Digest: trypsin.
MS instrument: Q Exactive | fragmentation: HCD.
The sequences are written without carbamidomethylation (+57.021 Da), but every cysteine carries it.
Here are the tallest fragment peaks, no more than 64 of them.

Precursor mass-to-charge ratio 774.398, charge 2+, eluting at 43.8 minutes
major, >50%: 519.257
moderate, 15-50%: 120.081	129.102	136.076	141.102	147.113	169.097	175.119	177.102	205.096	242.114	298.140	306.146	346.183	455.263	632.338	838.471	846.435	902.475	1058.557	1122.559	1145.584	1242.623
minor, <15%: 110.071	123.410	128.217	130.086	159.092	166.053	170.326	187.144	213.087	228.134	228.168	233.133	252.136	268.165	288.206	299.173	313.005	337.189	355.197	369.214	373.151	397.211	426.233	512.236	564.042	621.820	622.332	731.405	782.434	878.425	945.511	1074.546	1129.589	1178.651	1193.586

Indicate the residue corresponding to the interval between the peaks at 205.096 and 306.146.
The two peaks differ by 101.050; this matches threonine (T), residue mass 101.048.

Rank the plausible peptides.
1) GFTPAEVDVLPM(ox)QK: 90%

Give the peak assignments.
519.26 -> y4; 455.26 -> y4-CH4SO; 205.10 -> b2; 120.08 -> immonium F; 177.10 -> a2; 298.14 -> int(PAE); 846.44 -> y7; 147.11 -> y1; 129.10 -> y1-H2O; 1242.62 -> y11; 632.34 -> y5; 306.15 -> b3; 1145.58 -> y10; 782.43 -> y7-CH4SO; 731.41 -> y6; 945.51 -> y8; 1074.55 -> y9; 130.09 -> y1-NH3; 512.24 -> int(PAEVD); 621.82 -> y11++; 373.15 -> int(PM(ox)Q)

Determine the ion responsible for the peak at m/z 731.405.
m/z 731.405 represents y6, namely the last 6 residues (VLPMQK), charge 1+.

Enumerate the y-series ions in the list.
y1, y4, y5, y6, y7, y8, y9, y10 and y11.